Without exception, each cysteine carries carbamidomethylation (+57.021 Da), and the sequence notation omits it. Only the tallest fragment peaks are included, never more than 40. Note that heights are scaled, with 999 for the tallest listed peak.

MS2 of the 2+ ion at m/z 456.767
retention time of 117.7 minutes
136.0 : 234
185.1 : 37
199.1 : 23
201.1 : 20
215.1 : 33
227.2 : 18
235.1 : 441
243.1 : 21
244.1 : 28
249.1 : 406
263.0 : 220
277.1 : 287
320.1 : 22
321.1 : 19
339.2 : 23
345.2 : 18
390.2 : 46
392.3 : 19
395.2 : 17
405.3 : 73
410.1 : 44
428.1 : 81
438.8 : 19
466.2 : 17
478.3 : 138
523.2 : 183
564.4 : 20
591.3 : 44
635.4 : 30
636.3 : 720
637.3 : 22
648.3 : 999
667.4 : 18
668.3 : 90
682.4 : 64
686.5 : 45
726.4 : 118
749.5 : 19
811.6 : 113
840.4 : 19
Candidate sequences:
  YLLGAFTK (prob. 0.99)
Modifications: none
Calculated mass: 911.5117 Da
Share of listed intensity explained: 35%
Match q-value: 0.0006
Order not shown by the fragments: Y1-L2, G4-A5, F6-K8
What each peak is: 636.3 y6, 249.1 a2, 277.1 b2, 523.2 y5, 390.2 b3, 395.2 y3

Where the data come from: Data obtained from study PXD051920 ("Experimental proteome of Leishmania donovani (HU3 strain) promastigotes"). organism=Leishmania donovani. The sample: strain: HU3; material: promastigote cells; time: mid-logarithmic growth phase; medium: RPMI with 10% fetal bovine serum and hemin. The digesting enzyme was trypsin. The instrument in this experiment was LTQ Orbitrap Velos. Fragment masses are of low resolution, good to about 0.5 m/z.